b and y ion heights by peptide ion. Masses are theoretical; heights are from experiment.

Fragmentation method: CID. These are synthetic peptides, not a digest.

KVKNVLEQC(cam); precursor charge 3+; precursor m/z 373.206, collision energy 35
[114.589,1] [b2^2]
[179.048,35] [y1]
[228.171,3] [b2]
[285.192,4] [b5^2]
[307.107,5] [y2]
[341.734,29] [b6^2]
[356.266,7] [b3]
[406.255,24] [b7^2]
[436.150,5] [y3]
[445.724,1] [y7^2]
[470.285,100] [b8^2]
[470.309,100] [b4]
[495.258,2] [y8^2]
[549.234,2] [y4]
[569.377,1] [b5]
[648.302,1] [y5]
[682.461,1] [b6]
[762.345,1] [y6]
[811.504,1] [b7]

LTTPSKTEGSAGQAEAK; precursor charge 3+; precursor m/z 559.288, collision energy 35
[215.139,8] [b2]
[218.150,2] [y2]
[302.158,1] [y6^2]
[316.187,1] [b3]
[337.677,2] [y7^2]
[347.193,1] [y3]
[365.211,1] [b7^2]
[381.193,1] [y8^2]
[409.704,2] [y9^2]
[413.239,1] [b4]
[418.230,2] [y4]
[429.732,2] [b8^2]
[458.243,1] [b9^2]
[474.225,1] [y10^2]
[500.271,1] [b5]
[501.759,23] [b10^2]
[524.749,1] [y11^2]
[537.277,13] [b11^2]
[546.288,4] [y5]
[603.310,19] [y6]
[628.366,1] [b6]
[629.817,2] [b13^2]
[632.312,2] [y13^2]
[665.336,1] [b14^2]
[674.347,5] [y7]
[680.839,60] [y14^2]
[729.857,2] [b15^2]
[731.363,100] [y15^2]
[761.379,5] [y8]
[765.376,4] [b16^2]
[781.886,7] [y16^2]
[818.400,3] [y9]
[858.457,4] [b8]
[915.478,1] [b9]
[947.443,1] [y10]
[1002.510,1] [b10]
[1048.491,1] [y11]
[1073.547,1] [b11]
[1130.569,1] [b12]
[1176.585,1] [y12]
[1258.627,1] [b13]

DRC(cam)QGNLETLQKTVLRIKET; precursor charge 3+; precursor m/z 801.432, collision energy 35
[272.135,1] [b2]
[309.127,1] [b5^2]
[366.148,2] [b6^2]
[377.203,9] [y3]
[380.240,1] [y6^2]
[422.690,2] [b7^2]
[429.774,2] [y7^2]
[432.166,4] [b3]
[480.298,6] [y8^2]
[487.211,1] [b8^2]
[490.287,9] [y4]
[537.735,8] [b9^2]
[544.345,13] [y9^2]
[560.225,9] [b4]
[594.277,12] [b10^2]
[608.375,7] [y10^2]
[617.246,5] [b5]
[646.388,26] [y5]
[658.307,7] [b11^2]
[664.917,12] [y11^2]
[715.440,36] [y12^2]
[722.354,10] [b12^2]
[731.289,27] [b6]
[759.472,48] [y6]
[779.962,27] [y13^2]
[822.412,9] [b14^2]
[836.504,2] [y14^2]
[844.373,22] [b7]
[858.541,39] [y7]
[878.954,5] [b15^2]
[893.525,3] [y15^2]
[922.036,4] [y16^2]
[957.005,47] [b16^2]
[959.588,100] [y8]
[973.416,41] [b8]
[1013.547,30] [b17^2]
[1074.463,24] [b9]
[1077.594,29] [b18^2]
[1087.683,40] [y9]
[1142.115,6] [b19^2]
[1187.547,28] [b10]
[1215.742,17] [y10]
[1315.606,34] [b11]
[1328.826,3] [y11]
[1429.874,1] [y12]
[1443.701,7] [b12]

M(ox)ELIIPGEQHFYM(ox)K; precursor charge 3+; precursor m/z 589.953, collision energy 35
[277.085,13] [b2]
[294.148,1] [y2]
[371.173,1] [y5^2]
[390.169,30] [b3]
[435.202,2] [y6^2]
[457.212,2] [y3]
[499.724,1] [y7^2]
[503.253,12] [b4]
[528.234,2] [y8^2]
[576.761,100] [y9^2]
[604.280,2] [y4]
[616.337,4] [b5]
[633.303,63] [y10^2]
[656.324,1] [b11^2]
[689.845,70] [y11^2]
[713.390,1] [b6]
[737.855,1] [b12^2]
[741.339,2] [y5]
[746.387,64] [y12^2]
[770.412,1] [b7]
[810.908,7] [y13^2]
[811.373,7] [b13^2]
[869.397,1] [y6]
[899.454,1] [b8]
[998.440,1] [y7]
[1027.513,1] [b9]
[1055.462,1] [y8]
[1152.514,7] [y9]
[1164.572,1] [b10]
[1265.598,1] [y10]
[1311.640,1] [b11]
[1378.682,1] [y11]
[1491.766,1] [y12]

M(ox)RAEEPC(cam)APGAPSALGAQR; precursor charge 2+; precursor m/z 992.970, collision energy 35
[303.178,1] [y2]
[304.144,1] [b2]
[375.181,1] [b3]
[431.236,1] [y4]
[504.223,1] [b4]
[529.723,1] [b9^2]
[544.320,1] [y5]
[548.299,1] [y12^2]
[615.357,1] [y6]
[628.314,1] [y13^2]
[633.266,1] [b5]
[642.279,1] [b12^2]
[676.841,1] [y14^2]
[685.795,1] [b13^2]
[702.389,1] [y7]
[730.319,1] [b6]
[741.362,1] [y15^2]
[777.856,1] [b15^2]
[799.442,1] [y8]
[806.366,1] [b16^2]
[841.402,1] [y17^2]
[870.479,1] [y9]
[890.349,1] [b7]
[919.452,1] [y18^2]
[927.501,1] [y10]
[961.387,100] [b8]
[1024.553,2] [y11]
[1058.439,1] [b9]
[1095.591,1] [y12]
[1115.461,1] [b10]
[1186.498,1] [b11]
[1255.621,1] [y13]
[1283.551,1] [b12]
[1352.674,5] [y14]
[1370.583,1] [b13]
[1441.620,1] [b14]
[1481.717,1] [y15]
[1554.704,1] [b15]
[1610.759,1] [y16]
[1611.725,1] [b16]
[1681.796,1] [y17]
[1682.762,1] [b17]
[1810.821,1] [b18]

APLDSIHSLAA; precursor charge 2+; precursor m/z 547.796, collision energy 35
[161.092,2] [y2]
[169.097,1] [b2]
[274.176,1] [y3]
[282.181,2] [b3]
[306.179,1] [y6^2]
[349.695,1] [y7^2]
[361.208,2] [y4]
[367.695,1] [b7^2]
[397.208,5] [b4]
[407.209,1] [y8^2]
[411.211,7] [b8^2]
[463.751,2] [y9^2]
[467.753,44] [b9^2]
[484.240,2] [b5]
[498.267,8] [y5]
[503.272,100] [b10^2]
[512.277,23] [y10^2]
[597.324,2] [b6]
[611.351,2] [y6]
[698.383,5] [y7]
[734.383,7] [b7]
[813.410,7] [y8]
[821.415,3] [b8]
[926.494,8] [y9]
[934.499,19] [b9]
[1005.536,2] [b10]
[1023.547,1] [y10]

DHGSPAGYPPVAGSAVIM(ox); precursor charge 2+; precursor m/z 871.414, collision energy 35
[253.093,1] [b2]
[279.137,8] [y2]
[310.115,1] [b3]
[378.206,2] [y3]
[397.147,3] [b4]
[449.243,2] [y4]
[490.217,1] [b10^2]
[494.199,1] [b5]
[536.275,1] [y5]
[565.237,5] [b6]
[575.270,1] [b12^2]
[593.296,8] [y6]
[603.781,1] [b13^2]
[622.258,2] [b7]
[647.297,2] [b14^2]
[664.333,14] [y7]
[682.815,13] [b15^2]
[732.349,47] [b16^2]
[763.402,3] [y8]
[785.321,100] [b8]
[788.891,37] [b17^2]
[813.901,9] [y17^2]
[860.455,3] [y9]
[882.374,2] [b9]
[957.507,98] [y10]
[979.427,2] [b10]
[1078.495,22] [b11]
[1120.571,3] [y11]
[1149.532,15] [b12]
[1177.592,6] [y12]
[1206.554,2] [b13]
[1248.629,1] [y13]
[1293.586,4] [b14]
[1345.682,6] [y14]
[1364.623,7] [b15]
[1432.714,1] [y15]
[1463.691,24] [b16]
[1489.736,1] [y16]
[1576.775,4] [b17]
[1626.794,1] [y17]

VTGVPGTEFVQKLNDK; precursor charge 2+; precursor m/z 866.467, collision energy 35
[258.145,1] [b3]
[262.140,1] [y2]
[357.213,4] [b4]
[376.183,2] [y3]
[454.266,1] [b5]
[489.267,3] [y4]
[496.282,1] [y8^2]
[511.287,1] [b6]
[611.327,1] [y10^2]
[612.335,1] [b7]
[617.362,3] [y5]
[622.338,1] [b12^2]
[639.838,1] [y11^2]
[688.364,100] [y12^2]
[735.901,1] [b14^2]
[737.899,4] [y13^2]
[741.378,1] [b8]
[745.420,4] [y6]
[766.409,10] [y14^2]
[793.415,2] [b15^2]
[816.933,5] [y15^2]
[844.489,5] [y7]
[888.446,1] [b9]
[987.515,1] [b10]
[991.557,5] [y8]
[1115.573,2] [b11]
[1120.600,3] [y9]
[1221.647,1] [y10]
[1243.668,1] [b12]
[1278.669,3] [y11]
[1356.752,2] [b13]
[1375.722,58] [y12]
[1470.795,1] [b14]
[1474.790,1] [y13]
[1531.812,1] [y14]
[1585.822,1] [b15]
[1632.859,1] [y15]

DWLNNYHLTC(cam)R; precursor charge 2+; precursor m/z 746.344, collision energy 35
[302.114,22] [b2]
[335.150,8] [y2]
[343.674,2] [y5^2]
[415.198,6] [b3]
[425.205,5] [y6^2]
[436.197,42] [y3]
[472.206,5] [b7^2]
[482.227,9] [y7^2]
[529.241,3] [b4]
[539.248,32] [y8^2]
[549.281,43] [y4]
[579.272,3] [b9^2]
[595.790,82] [y9^2]
[643.283,19] [b5]
[659.288,2] [b10^2]
[686.340,76] [y5]
[688.830,100] [y10^2]
[806.347,12] [b6]
[849.404,33] [y6]
[943.406,24] [b7]
[963.447,30] [y7]
[1056.490,28] [b8]
[1077.489,44] [y8]
[1157.537,8] [b9]
[1190.573,11] [y9]
[1317.568,6] [b10]

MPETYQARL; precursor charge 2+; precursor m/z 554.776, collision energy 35
[229.101,3] [b2]
[244.153,1] [y4^2]
[288.203,4] [y2]
[325.685,1] [y5^2]
[358.143,11] [b3]
[359.240,10] [y3]
[376.208,1] [y6^2]
[440.730,1] [y7^2]
[459.191,4] [b4]
[487.299,10] [y4]
[489.229,100] [b8^2]
[489.256,100] [y8^2]
[622.254,2] [b5]
[650.362,14] [y5]
[750.313,2] [b6]
[751.410,18] [y6]
[821.350,1] [b7]
[880.452,15] [y7]
[977.451,17] [b8]
[977.505,17] [y8]

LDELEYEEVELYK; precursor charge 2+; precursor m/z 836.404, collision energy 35
[310.176,8] [y2]
[358.161,17] [b3]
[423.260,12] [y3]
[455.232,1] [y7^2]
[471.245,12] [b4]
[552.303,30] [y4]
[600.288,18] [b5]
[601.285,4] [y9^2]
[651.371,16] [y5]
[657.827,1] [y10^2]
[722.348,8] [y11^2]
[763.351,16] [b6]
[779.862,2] [y12^2]
[780.414,28] [y6]
[892.393,12] [b7]
[909.456,48] [y7]
[1021.436,9] [b8]
[1072.520,100] [y8]
[1120.505,19] [b9]
[1201.562,57] [y9]
[1249.547,13] [b10]
[1314.646,17] [y10]
[1362.631,11] [b11]
[1443.689,5] [y11]
[1525.694,14] [b12]
[1558.716,1] [y12]

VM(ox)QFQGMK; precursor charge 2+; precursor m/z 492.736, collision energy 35
[147.113,3] [y1]
[232.120,1] [y4^2]
[247.111,26] [b2]
[278.153,2] [y2]
[335.175,19] [y3]
[369.684,1] [y6^2]
[375.170,8] [b3]
[443.202,35] [y7^2]
[463.233,9] [y4]
[522.238,6] [b4]
[610.302,24] [y5]
[650.297,7] [b5]
[707.318,2] [b6]
[738.360,100] [y6]
[838.359,11] [b7]
[885.396,7] [y7]